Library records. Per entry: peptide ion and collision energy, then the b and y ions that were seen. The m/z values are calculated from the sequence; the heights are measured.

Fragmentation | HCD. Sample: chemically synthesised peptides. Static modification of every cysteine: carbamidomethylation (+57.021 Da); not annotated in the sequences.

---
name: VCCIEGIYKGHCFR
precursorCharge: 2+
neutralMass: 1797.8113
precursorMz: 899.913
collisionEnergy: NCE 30
peak_list:
- [175.119, 13, "y1"]
- [260.106, 38, "b2"]
- [322.187, 9, "y2"]
- [420.137, 53, "b3"]
- [482.218, 18, "y3"]
- [484.232, 2, "y7++"]
- [533.221, 11, "b4"]
- [569.285, 13, "y9++"]
- [619.277, 18, "y4"]
- [633.806, 11, "y10++"]
- [662.264, 9, "b5"]
- [676.298, 76, "y5"]
- [690.348, 11, "y11++"]
- [719.285, 11, "b6"]
- [770.363, 53, "y12++"]
- [804.393, 43, "y6"]
- [832.369, 8, "b7"]
- [850.379, 67, "y13++"]
- [967.457, 100, "y7"]
- [995.432, 4, "b8"]
- [1080.541, 15, "y8"]
- [1123.527, 2, "b9"]
- [1137.562, 91, "y9"]
- [1180.549, 4, "b10"]
- [1266.605, 83, "y10"]
- [1317.608, 6, "b11"]
- [1379.689, 25, "y11"]
- [1477.638, 2, "b12"]
- [1539.719, 33, "y12"]
- [1624.707, 4, "b13"]

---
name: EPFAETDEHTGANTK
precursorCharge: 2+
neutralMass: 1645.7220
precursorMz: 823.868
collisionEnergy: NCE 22
peak_list:
- [227.103, 11, "b2"]
- [248.160, 13, "y2"]
- [445.208, 15, "b4"]
- [490.262, 25, "y5"]
- [574.251, 18, "b5"]
- [591.310, 28, "y6"]
- [601.768, 13, "y11++"]
- [637.286, 34, "y12++"]
- [710.821, 100, "y13++"]
- [728.369, 27, "y7"]
- [750.815, 15, "b14++"]
- [759.347, 86, "y14++"]
- [790.325, 18, "b7"]
- [857.411, 45, "y8"]
- [972.438, 32, "y9"]
- [1056.427, 19, "b9"]
- [1073.486, 75, "y10"]
- [1202.528, 55, "y11"]
- [1273.566, 25, "y12"]

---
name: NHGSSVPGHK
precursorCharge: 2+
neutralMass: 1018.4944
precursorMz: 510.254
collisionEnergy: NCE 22
peak_list:
- [147.113, 7, "y1"]
- [252.109, 88, "b2"]
- [309.131, 7, "b3"]
- [437.202, 24, "b9++"]
- [438.246, 32, "y4"]
- [453.233, 40, "y9++"]
- [582.263, 20, "b6"]
- [711.378, 11, "y7"]
- [768.400, 100, "y8"]
- [873.396, 6, "b9"]

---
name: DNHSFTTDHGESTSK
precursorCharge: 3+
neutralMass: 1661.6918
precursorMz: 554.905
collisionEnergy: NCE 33
peak_list:
- [147.113, 74, "y1"]
- [234.145, 50, "y2"]
- [335.193, 12, "y3"]
- [367.136, 31, "b3"]
- [373.177, 65, "y7++"]
- [422.225, 18, "y4"]
- [430.691, 13, "y8++"]
- [481.215, 24, "y9++"]
- [531.739, 31, "y10++"]
- [605.273, 43, "y11++"]
- [608.289, 100, "y6"]
- [648.789, 57, "y12++"]
- [717.318, 22, "y13++"]
- [745.348, 38, "y7"]
- [860.374, 53, "y8"]
- [918.359, 27, "b8"]
- [1062.470, 21, "y10"]

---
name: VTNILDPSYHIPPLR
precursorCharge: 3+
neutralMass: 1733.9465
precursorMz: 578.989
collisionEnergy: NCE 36
peak_list:
- [175.119, 12, "y1"]
- [201.123, 17, "b2"]
- [288.203, 5, "y2"]
- [315.166, 10, "b3"]
- [366.729, 5, "y6++"]
- [385.256, 6, "y3"]
- [428.250, 3, "b4"]
- [448.261, 4, "y7++"]
- [482.309, 100, "y4"]
- [491.777, 2, "y8++"]
- [540.303, 43, "y9++"]
- [595.393, 22, "y5"]
- [597.817, 5, "y10++"]
- [654.359, 5, "y11++"]
- [710.901, 3, "y12++"]
- [732.452, 19, "y6"]
- [895.515, 9, "y7"]
- [982.547, 7, "y8"]
- [1079.600, 39, "y9"]
- [1194.627, 9, "y10"]
- [1307.711, 6, "y11"]

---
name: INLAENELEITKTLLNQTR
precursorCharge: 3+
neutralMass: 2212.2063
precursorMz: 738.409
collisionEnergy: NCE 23
peak_list:
- [175.119, 1, "y1"]
- [228.134, 85, "b2"]
- [276.167, 1, "y2"]
- [316.180, 1, "y5++"]
- [341.218, 33, "b3"]
- [372.722, 1, "y6++"]
- [404.225, 1, "y3"]
- [412.255, 11, "b4"]
- [423.246, 1, "y7++"]
- [487.293, 2, "y8++"]
- [518.268, 6, "y4"]
- [537.817, 4, "y9++"]
- [541.298, 4, "b5"]
- [594.359, 5, "y10++"]
- [631.352, 12, "y5"]
- [655.341, 1, "b6"]
- [658.880, 5, "y11++"]
- [684.872, 1, "b12++"]
- [715.422, 8, "y12++"]
- [735.396, 3, "b13++"]
- [744.436, 3, "y6"]
- [779.944, 6, "y13++"]
- [784.384, 2, "b7"]
- [791.938, 2, "b14++"]
- [836.965, 28, "y14++"]
- [845.484, 6, "y7"]
- [848.480, 1, "b15++"]
- [897.468, 1, "b8"]
- [901.486, 66, "y15++"]
- [937.005, 100, "y16++"]
- [969.531, 1, "b17++"]
- [973.579, 1, "y8"]
- [993.547, 90, "y17++"]
- [1026.510, 1, "b9"]
- [1050.568, 23, "y18++"]
- [1074.627, 1, "y9"]
- [1139.594, 1, "b10"]
- [1187.711, 1, "y10"]
- [1240.642, 1, "b11"]
- [1316.753, 1, "y11"]

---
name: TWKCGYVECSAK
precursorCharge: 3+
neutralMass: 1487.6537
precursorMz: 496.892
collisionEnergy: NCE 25
peak_list:
- [147.113, 8, "y1"]
- [218.150, 3, "y2"]
- [288.134, 15, "b2"]
- [297.631, 3, "y5++"]
- [305.182, 5, "y3"]
- [347.165, 12, "y6++"]
- [398.676, 10, "b6++"]
- [416.229, 2, "b3"]
- [428.697, 1, "y7++"]
- [448.210, 5, "b7++"]
- [465.213, 23, "y4"]
- [512.732, 2, "b8++"]
- [537.223, 4, "y9++"]
- [592.747, 7, "b9++"]
- [594.255, 74, "y5"]
- [601.271, 100, "y10++"]
- [633.281, 5, "b5"]
- [693.324, 49, "y6"]
- [694.310, 55, "y11++"]
- [796.345, 22, "b6"]
- [856.387, 3, "y7"]
- [895.413, 4, "b7"]
- [913.408, 5, "y8"]
- [1073.439, 11, "y9"]

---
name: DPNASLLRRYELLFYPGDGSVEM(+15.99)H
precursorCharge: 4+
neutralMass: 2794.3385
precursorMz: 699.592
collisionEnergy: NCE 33
peak_list:
- [156.077, 81, "y1"]
- [213.087, 2, "b2"]
- [266.115, 4, "y4++"]
- [303.112, 17, "y2"]
- [309.631, 3, "y5++"]
- [327.130, 11, "b3"]
- [338.142, 2, "y6++"]
- [395.655, 1, "y7++"]
- [432.155, 15, "y3"]
- [472.693, 86, "y9++"]
- [476.925, 1, "b12+++"]
- [512.288, 1, "b9++"]
- [514.619, 2, "b13+++"]
- [531.223, 14, "y4"]
- [563.642, 1, "b14+++"]
- [593.820, 1, "b10++"]
- [618.255, 9, "y5"]
- [650.348, 2, "b16+++"]
- [658.341, 6, "b11++"]
- [675.277, 17, "y6"]
- [714.883, 11, "b12++"]
- [771.425, 45, "b13++"]
- [790.304, 12, "y7"]
- [844.960, 100, "b14++"]
- [847.325, 22, "y8"]
- [926.491, 69, "b15++"]
- [944.378, 16, "y9"]
- [1003.528, 8, "b17++"]
- [1061.042, 4, "b18++"]
- [1089.553, 2, "b19++"]
- [1133.069, 1, "b20++"]